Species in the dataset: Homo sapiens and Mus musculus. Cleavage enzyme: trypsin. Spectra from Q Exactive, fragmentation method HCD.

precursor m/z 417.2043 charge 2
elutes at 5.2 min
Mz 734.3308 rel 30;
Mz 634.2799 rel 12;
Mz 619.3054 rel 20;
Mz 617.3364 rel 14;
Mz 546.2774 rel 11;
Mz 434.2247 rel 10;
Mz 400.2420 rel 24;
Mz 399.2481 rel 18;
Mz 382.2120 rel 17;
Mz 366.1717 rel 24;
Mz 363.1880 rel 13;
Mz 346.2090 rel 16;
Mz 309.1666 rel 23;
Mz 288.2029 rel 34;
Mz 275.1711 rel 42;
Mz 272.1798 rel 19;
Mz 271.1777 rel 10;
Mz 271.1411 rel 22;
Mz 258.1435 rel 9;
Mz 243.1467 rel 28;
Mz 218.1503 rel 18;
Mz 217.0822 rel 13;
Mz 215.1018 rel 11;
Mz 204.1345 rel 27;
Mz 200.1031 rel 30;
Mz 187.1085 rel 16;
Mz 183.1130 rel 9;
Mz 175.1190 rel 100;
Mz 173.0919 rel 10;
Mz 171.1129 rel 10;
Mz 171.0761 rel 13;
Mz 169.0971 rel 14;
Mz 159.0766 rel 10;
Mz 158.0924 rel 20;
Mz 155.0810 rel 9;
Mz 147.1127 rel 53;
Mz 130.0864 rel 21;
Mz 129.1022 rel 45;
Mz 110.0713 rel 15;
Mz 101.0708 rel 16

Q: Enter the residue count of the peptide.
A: 8 residues.

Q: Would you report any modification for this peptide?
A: No, nothing to report.

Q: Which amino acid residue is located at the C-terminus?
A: Residue: lysine (K).

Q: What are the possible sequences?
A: {"VDNAASEK": "99%"}

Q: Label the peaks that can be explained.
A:
m/z 129.10: y1-H2O
m/z 130.09: y1-NH3
m/z 147.11: y1
m/z 187.11: a2
m/z 215.10: b2
m/z 258.14: y2-H2O
m/z 363.19: y3
m/z 434.22: y4
m/z 619.31: y6
m/z 734.33: y7

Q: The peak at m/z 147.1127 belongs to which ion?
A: Ion: y1. m/z: 147.1127. Corresponds to the last residue (K), charge 1+.

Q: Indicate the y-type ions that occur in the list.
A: y1, y3, y4, y6 and y7.